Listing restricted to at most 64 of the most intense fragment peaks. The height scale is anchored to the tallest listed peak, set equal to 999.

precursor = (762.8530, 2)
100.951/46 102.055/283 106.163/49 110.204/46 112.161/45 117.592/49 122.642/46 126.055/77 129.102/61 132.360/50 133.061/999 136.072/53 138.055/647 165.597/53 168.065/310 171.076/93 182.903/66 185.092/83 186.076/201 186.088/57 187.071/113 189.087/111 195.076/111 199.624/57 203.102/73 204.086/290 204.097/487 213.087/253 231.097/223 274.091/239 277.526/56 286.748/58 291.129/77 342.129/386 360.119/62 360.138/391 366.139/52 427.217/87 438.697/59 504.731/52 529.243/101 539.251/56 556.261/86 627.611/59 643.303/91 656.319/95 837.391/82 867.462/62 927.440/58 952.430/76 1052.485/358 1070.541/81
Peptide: ETEITNKETSTSAN, 0.99
Formula: C60H101N17O29
Monoisotopic mass: 1523.6951 Da
Mass error: -2.4 ppm
Share of listed intensity explained: 53%
Bond coverage: 7 of 13
Cleavage: one end was not made by the enzyme
Residues whose order the peaks leave open: E1-T2, T5-N6, K7-T11
Identified fragments:
  133.061 y1+
  204.097 y2+
  291.129 y3+
  837.391 y8+
  1052.485 y10+
  231.097 b2+
  360.138 b3+
  186.088 y2-H2O+
  187.071 y2-NH3+
  213.087 b2-H2O+
  342.129 b3-H2O+
  556.261 b5-H2O+
  927.440 b8-H2O+
  102.055 a1+
  203.102 a2+
  171.076 internal-TS-H2O
  189.087 internal-TS

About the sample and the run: Sample organism: Equus caballus. Cleavage enzyme: trypsin. Tandem mass spectra were obtained on Q Exactive.